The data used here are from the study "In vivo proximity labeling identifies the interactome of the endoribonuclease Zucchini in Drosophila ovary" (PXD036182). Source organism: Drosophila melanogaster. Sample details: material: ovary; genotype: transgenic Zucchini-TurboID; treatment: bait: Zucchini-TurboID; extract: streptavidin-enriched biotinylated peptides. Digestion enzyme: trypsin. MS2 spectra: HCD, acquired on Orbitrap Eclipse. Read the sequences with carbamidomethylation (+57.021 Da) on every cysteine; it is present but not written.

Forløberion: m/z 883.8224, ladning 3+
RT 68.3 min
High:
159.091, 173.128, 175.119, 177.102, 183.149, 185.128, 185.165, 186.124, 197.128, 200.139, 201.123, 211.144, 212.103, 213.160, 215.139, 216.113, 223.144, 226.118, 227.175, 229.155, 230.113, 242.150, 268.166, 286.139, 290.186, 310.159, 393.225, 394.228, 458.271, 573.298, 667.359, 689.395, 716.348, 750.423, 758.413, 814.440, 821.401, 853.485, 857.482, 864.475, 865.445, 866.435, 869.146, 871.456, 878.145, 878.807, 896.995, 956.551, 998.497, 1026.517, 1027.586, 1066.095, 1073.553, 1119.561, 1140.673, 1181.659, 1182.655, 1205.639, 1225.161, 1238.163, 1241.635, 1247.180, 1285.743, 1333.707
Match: IATDTSLRYAIQLITTANLVCRR - weak
Observed mass: 2648.445 Da
Peak assignments: 175.119 y1+ | 185.128 b2+ | 268.166 b3-H2O+ | 458.271 int. TSLR | 573.298 y4-NH3+ | 667.359 b12++ | 871.456 y7-NH3+ | 878.145 prec-NH3+++ | 1066.095 y18-NH3++ | 1073.553 y9-NH3+ | 1182.655 y20++ | 1205.639 b11+ | 1238.163 b22++ | 1333.707 b12+